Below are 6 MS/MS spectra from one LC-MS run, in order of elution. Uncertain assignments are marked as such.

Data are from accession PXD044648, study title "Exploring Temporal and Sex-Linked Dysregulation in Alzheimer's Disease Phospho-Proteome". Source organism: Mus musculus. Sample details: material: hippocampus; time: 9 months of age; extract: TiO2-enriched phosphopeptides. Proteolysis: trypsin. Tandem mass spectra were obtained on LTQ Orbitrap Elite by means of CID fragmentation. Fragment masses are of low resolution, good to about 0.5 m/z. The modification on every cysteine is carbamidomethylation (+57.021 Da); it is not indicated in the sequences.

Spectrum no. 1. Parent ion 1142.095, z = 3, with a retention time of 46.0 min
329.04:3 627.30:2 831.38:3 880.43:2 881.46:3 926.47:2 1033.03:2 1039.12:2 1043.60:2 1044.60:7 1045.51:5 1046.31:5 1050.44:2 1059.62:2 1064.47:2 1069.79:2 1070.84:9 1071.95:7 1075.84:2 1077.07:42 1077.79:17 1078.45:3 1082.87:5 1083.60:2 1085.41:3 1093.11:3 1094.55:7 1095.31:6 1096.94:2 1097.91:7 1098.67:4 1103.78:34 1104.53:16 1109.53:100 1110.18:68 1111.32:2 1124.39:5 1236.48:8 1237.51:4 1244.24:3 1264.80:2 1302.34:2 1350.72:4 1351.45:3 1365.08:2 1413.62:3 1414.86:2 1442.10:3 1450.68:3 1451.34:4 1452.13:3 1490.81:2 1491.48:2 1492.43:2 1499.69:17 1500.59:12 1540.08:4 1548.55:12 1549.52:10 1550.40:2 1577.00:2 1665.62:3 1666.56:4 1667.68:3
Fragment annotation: y3 +PGR at 329.04, y15 2+ at 880.43, b15 at 1665.62, b23 2+ at 1350.72, b27 2+ at 1548.55, y7-H3PO4 at 627.30, y15-H3PO4 2+ at 831.38, b20-H3PO4 2+ at 1103.78, b22-H3PO4 2+ at 1244.24, b25-H3PO4 2+ at 1413.62, b26-H3PO4 2+ at 1442.10, b27-H3PO4 2+ at 1499.69, precursor-H3PO4 3+ at 1109.53
Best candidate: LSLQHTQQNADGQEDGES(+79.97)ERNS(+79.97)DGS(+79.97)GDPGR [strong, 85%]
Theoretical neutral mass: 3423.2675 Da
Backbone bonds with an ion: 3 of 29
Observed mass: 3423.263 Da

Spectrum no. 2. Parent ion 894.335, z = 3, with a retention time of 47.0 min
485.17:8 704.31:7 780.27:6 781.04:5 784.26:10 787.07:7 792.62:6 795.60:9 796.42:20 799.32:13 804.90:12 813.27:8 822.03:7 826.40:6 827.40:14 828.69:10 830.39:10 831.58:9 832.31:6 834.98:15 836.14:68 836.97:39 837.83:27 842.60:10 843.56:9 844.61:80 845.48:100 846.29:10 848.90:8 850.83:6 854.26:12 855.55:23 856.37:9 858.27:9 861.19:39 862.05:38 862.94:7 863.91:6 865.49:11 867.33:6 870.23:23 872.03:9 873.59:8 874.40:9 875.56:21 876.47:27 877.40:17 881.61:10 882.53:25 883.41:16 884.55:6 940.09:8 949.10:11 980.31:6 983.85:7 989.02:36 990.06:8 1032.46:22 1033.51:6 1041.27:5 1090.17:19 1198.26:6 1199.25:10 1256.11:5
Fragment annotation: y19 2+ at 1032.46, y20 2+ +D at 1090.17, y7-NH3 at 854.26, b5-NH3 at 485.17, b8-NH3 at 784.26, b16-H2O 2+ or y22 3+ at 799.32, b19-H3PO4 2+ or y18-H3PO4 2+ at 940.09, y18 2+ or b19 2+ at 989.02, precursor-H3PO4 3+ at 861.19
Best candidate: GLNGCDSPDPDADDSVGHS(+79.97)PESEDK picked at isotope +1 [very weak, 30%]; else GLN(+0.98)GCDSPDPDADDSVGHSPES(+79.97)EDK [very weak, 15%]; else GLNGCDSPDPDADDSVGHSPES(+79.97)EDK picked at isotope +1 [very weak, 15%]; else GLNGCDSPDPDADDS(+79.97)VGHSPESEDK picked at isotope +1 [very weak, 10%]
Observed mass: 2679.983 Da (M+1 peak)

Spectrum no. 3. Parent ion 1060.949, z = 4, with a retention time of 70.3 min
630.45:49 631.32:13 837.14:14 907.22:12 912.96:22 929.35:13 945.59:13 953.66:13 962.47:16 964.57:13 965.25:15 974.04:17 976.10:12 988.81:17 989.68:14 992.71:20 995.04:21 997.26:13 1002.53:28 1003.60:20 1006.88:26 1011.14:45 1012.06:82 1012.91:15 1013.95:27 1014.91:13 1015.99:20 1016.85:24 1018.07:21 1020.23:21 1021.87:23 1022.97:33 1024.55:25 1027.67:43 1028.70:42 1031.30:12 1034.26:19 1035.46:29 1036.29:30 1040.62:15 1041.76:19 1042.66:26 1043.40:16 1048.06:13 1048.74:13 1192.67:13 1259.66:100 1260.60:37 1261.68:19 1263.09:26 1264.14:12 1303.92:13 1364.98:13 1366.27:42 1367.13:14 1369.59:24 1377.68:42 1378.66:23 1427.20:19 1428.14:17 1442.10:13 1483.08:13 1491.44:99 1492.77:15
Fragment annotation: y10 at 1259.66, y10 2+ at 630.45, b18 2+ at 1048.06, b24 2+ at 1377.68, b25 2+ +V at 1427.20, b26 2+ +Q at 1491.44, b26-H3PO4 2+ at 1442.10, precursor-H3PO4 4+ at 1036.29, y10 13C at 1260.60
Best candidate: YGTELNQGDM(+15.99)KPPSYDS(+79.97)DEGNETEVQPQQNSQLMWK picked at isotope +1 [very weak, 20%]; else YGTELNQGDM(+15.99)KPPS(+79.97)YDSDEGNETEVQPQQNSQLMWK picked at isotope +1 [very weak, 15%]; else YGT(+79.97)ELNQGDM(+15.99)KPPSYDSDEGNETEVQPQQNSQLMWK picked at isotope +1 [very weak, 10%]; else YGTELNQGDM(+15.99)KPPSYDSDEGNET(+79.97)EVQPQQNSQLMWK picked at isotope +1 [very weak, 5%]
Same sequence; the site is what is uncertain.
Observed mass: 4239.767 Da (M+1 peak)

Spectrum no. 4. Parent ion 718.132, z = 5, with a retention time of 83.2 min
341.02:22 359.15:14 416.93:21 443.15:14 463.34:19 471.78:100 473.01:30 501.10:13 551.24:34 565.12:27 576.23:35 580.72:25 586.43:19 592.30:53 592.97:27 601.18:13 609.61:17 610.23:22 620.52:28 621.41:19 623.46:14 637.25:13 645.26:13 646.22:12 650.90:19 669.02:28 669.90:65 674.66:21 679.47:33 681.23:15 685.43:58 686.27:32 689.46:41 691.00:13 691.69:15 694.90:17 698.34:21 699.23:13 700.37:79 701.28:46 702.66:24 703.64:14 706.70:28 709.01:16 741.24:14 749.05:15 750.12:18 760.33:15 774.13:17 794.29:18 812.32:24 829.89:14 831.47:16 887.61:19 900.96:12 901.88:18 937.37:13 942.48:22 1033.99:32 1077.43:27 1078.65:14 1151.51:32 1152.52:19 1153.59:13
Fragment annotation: no assignments
Best candidate: unidentified
Observed mass: 3585.624 Da

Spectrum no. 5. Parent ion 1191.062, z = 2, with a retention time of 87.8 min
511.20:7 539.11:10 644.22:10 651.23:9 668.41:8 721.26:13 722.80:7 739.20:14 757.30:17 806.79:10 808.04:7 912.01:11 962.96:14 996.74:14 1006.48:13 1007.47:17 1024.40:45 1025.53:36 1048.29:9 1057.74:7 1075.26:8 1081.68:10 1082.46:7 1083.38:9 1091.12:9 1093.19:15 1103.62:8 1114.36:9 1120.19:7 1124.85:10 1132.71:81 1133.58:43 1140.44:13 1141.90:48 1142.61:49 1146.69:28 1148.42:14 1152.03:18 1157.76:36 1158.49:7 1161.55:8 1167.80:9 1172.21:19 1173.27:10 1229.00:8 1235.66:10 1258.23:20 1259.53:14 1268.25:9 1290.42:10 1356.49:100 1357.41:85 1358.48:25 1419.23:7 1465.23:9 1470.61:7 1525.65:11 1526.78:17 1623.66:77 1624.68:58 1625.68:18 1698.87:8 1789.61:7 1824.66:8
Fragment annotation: y9 at 1075.26, y11 +LA at 1259.53, y12 +P at 1356.49, y14 +GI at 1526.78, y15 +P at 1623.66, b7 at 644.22, b8 +L at 757.30, b11 +PGI at 1024.40, b18 at 1789.61, y10-H3PO4 at 1048.29, y11-H3PO4 at 1161.55, y15-H3PO4 at 1525.65, y21-H2O 2+ at 1081.68, b6-H2O at 539.11, b8-H2O at 739.20, b11-H2O at 1006.48, b12-H2O at 1103.62, precursor-H3PO4 2+ at 1141.90, b11 13C at 1025.53, y12 13C at 1357.41, y15 13C at 1624.68
Best candidate: EAGALDSLPGIPLATS(+79.97)SEDLEKS picked at isotope +1 [very weak, 30%]; else EAGALDSLPGIPLAT(+79.97)SSEDLEKS picked at isotope +1 [very weak, 30%]; else EAGALDSLPGIPLATSSEDLEKS(+79.97) picked at isotope +1 [very weak, 20%]; else EAGALDSLPGIPLATSS(+79.97)EDLEKS picked at isotope +1 [very weak, 10%]
Same sequence; the site is what is uncertain.
Observed mass: 2380.109 Da (M+1 peak)

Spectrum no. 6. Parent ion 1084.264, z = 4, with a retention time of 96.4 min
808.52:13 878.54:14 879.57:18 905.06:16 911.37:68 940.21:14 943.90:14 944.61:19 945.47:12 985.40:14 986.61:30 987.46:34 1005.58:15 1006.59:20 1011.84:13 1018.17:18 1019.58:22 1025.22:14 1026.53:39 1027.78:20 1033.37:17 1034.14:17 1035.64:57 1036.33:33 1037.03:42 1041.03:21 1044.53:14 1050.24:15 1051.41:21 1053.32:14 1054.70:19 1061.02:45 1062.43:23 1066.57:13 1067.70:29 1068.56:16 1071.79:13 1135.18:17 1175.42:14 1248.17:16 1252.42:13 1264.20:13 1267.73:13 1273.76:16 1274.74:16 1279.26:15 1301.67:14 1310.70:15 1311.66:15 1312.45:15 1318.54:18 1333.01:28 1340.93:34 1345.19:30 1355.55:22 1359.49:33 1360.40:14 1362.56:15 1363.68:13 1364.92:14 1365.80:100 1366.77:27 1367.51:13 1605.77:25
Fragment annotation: no assignments
Best candidate: not identified
Observed mass: 4333.027 Da